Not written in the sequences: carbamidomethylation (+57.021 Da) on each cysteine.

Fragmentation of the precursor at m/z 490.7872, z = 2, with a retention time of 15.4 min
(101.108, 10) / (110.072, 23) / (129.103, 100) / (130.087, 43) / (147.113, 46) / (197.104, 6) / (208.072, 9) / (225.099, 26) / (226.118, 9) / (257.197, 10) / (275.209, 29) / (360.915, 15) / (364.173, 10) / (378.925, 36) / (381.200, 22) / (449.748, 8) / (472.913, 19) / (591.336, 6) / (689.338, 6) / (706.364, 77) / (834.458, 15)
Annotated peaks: 101.108 is Imm-K; 110.072 is Imm-H; 129.103 is y1-H2O; 130.087 is y1-NH3; 147.113 is y1; 197.104 is a2; 225.099 is b2; 257.197 is y2-H2O; 275.209 is y2; 364.173 is b3-NH3; 381.200 is b3; 591.336 is b5; 689.338 is b6-NH3; 706.364 is b6; 834.458 is b7
Candidates: {"SHRPLDKK": "very high, 99%"}
Error: +3.6 ppm | Bond coverage: 5 of 7 | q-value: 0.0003 | From protein: Fibrinogen beta chain (FGB, F6PH38) | Species: Equus caballus | Observed mass: 979.560 Da | Stretches of unproven order: S1-H2, P4-L5

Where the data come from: The biological material was derived from Equus caballus. Experimental condition: material: synovial fluid; extract: native (no depletion). Peptides were produced with trypsin as the protease. MS used: Q Exactive.